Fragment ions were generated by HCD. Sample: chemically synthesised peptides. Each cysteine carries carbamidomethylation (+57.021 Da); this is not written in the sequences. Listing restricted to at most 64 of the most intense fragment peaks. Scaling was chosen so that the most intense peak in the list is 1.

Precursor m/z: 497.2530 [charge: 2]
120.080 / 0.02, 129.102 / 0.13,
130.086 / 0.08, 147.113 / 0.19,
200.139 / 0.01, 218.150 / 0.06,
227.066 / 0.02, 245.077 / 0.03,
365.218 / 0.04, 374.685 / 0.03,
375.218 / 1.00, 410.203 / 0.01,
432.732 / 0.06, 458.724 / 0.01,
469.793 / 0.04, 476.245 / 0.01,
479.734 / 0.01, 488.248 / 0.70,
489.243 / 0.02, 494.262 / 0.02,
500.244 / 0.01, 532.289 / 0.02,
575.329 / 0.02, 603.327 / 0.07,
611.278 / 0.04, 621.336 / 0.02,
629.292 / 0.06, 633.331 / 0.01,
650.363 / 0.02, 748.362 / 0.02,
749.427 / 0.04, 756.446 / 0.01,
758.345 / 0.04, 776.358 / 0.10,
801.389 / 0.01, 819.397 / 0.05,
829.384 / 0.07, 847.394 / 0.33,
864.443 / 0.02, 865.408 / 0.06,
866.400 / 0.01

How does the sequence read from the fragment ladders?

The neutral mass of the precursor (m/z 497.2530, 2+) is 992.491 Da.

The y-ion series, read from the C-terminus, with a start of 19.018 (water plus a proton):
y1 147.113: +128.095 = K
y2 218.150: +71.037 = A
y3 365.218: +147.068 = F
y4 494.262: +129.044 = E
y5 650.363: +156.101 = R
y6 749.427: +99.064 = V
MH+ - last y ion: 244.07 = a gap that fits D + E, or M(+15.99) + P (order open)

b-ion ladder, read starting at the N-terminus, from a single proton (1.007):
b2 245.077: +244.070 = a gap that fits D + E, or M(+15.99) + P (order open)
b4 500.244: +255.167 = a gap that fits R + V (order open)
b5 629.292: +129.048 = E
b6 776.358: +147.066 = F
b7 847.394: +71.036 = A
From the final b ion to the full peptide (MH+, water subtracted): 128.09 = K

Reading, N- to C-terminus: [244.070]VREFAK (unresolved stretches are given as masses).

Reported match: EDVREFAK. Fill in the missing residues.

Gap 244.070 -> ED (244.070)
Peptide mass: 992.493 Da (calculated).

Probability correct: 0.99
Fragment ions: y6²⁺ at 375.218 | parent-H2O²⁺ at 488.248 | b7 at 847.394 | y1 at 147.113 | y1-H2O at 129.102 | b6 at 776.358 | y1-NH3 at 130.086 | b7-H2O at 829.384 | y7²⁺ at 432.732 | y2 at 218.150 | b5 at 629.292 | a7 at 819.397 | y3 at 365.218 | b6-H2O at 758.345 | y6 at 749.427 | b5-H2O at 611.278 | b2 at 245.077 | F immonium at 120.080 | y5 at 650.363 | VREF internal at 532.289 | y4 at 494.262 | b2-H2O at 227.066 | a6 at 748.362 | b4 at 500.244 | y5-NH3 at 633.331 | y2-H2O at 200.139 | y4-H2O at 476.245